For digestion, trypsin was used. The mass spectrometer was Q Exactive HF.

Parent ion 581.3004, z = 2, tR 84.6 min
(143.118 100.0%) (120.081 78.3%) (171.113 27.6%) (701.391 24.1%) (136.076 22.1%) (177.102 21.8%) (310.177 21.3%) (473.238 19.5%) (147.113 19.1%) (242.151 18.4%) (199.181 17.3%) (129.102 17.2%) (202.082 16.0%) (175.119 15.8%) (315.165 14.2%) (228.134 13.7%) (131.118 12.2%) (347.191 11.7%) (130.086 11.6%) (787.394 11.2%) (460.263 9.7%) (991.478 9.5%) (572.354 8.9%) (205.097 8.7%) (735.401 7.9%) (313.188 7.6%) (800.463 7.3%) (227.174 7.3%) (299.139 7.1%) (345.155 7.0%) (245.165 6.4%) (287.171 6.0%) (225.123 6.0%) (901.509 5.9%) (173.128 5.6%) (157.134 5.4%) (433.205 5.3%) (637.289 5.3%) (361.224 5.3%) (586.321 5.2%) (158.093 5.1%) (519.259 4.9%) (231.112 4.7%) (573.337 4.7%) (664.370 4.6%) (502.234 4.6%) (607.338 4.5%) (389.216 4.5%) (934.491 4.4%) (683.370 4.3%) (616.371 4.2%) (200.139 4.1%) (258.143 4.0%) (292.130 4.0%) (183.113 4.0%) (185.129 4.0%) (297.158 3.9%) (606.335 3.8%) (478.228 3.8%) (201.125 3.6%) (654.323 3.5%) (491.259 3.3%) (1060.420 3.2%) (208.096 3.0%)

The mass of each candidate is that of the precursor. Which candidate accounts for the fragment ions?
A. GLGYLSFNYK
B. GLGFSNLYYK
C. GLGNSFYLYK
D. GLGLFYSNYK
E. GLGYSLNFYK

B.

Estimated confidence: firm
Fragment annotation:
ion	m/z
immonium F	120.081
y(1)-H2O	129.102
y(1)-NH3	130.086
immonium Y	136.076
a(2)	143.118
y(1)	147.113
b(2)	171.113
internal GF-CO	177.102
a(3)	200.139
internal SN	202.082
internal GF	205.097
b(3)	228.134
internal GFS	292.130
y(2)	310.177
internal SNL	315.165
y(3)	473.238
internal SNLY	478.228
y(4)	586.321
y(6)	787.394
y(8)	991.478